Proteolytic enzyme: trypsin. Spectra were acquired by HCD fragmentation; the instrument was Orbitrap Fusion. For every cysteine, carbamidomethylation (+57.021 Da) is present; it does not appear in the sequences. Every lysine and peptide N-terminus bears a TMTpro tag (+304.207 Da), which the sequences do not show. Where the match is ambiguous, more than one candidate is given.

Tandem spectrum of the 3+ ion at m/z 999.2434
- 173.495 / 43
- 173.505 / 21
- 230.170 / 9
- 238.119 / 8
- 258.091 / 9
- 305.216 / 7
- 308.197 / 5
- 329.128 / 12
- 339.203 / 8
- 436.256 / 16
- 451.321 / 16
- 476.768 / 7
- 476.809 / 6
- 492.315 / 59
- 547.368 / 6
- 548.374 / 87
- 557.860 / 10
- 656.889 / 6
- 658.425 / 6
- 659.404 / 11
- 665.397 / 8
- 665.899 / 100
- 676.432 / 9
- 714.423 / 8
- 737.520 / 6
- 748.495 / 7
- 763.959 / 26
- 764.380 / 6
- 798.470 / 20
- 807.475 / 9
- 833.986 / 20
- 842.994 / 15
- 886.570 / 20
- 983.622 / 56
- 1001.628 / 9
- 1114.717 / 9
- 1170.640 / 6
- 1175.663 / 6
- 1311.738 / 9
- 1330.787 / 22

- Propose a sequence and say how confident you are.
  KTYITDPVSAPCAPPLQPK
Est. probability: 0.99

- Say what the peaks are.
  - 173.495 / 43 ?
- 173.505 / 21 ?
- 230.170 / 9 ?
- 238.119 / 8 ?
- 258.091 / 9 internal PC
- 305.216 / 7 cleaved tag
- 308.197 / 5 internal PPL
- 329.128 / 12 internal APC
- 339.203 / 8 internal PLQ
- 436.256 / 16 internal PPLQ
- 451.321 / 16 y1
- 476.768 / 7 ?
- 476.809 / 6 ?
- 492.315 / 59 y6++
- 547.368 / 6 ?
- 548.374 / 87 y2
- 557.860 / 10 b4++
- 656.889 / 6 b6-H2O++
- 658.425 / 6 y3-H2O
- 659.404 / 11 y3-NH3
- 665.397 / 8 ?
- 665.899 / 100 b6++
- 676.432 / 9 y3
- 714.423 / 8 b7++
- 737.520 / 6 b1
- 748.495 / 7 ?
- 763.959 / 26 b8++
- 764.380 / 6 ?
- 798.470 / 20 b9-H2O++
- 807.475 / 9 b9++
- 833.986 / 20 b10-H2O++
- 842.994 / 15 b10++
- 886.570 / 20 y5
- 983.622 / 56 y6
- 1001.628 / 9 b3
- 1114.717 / 9 b4
- 1170.640 / 6 ?
- 1175.663 / 6 ?
- 1311.738 / 9 y9
- 1330.787 / 22 b6

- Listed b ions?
  b1, b3, b4, b6, b7, b8, b9 and b10.

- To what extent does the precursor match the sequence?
  The mass error is +1.7 ppm, as the calculated m/z is 999.2417.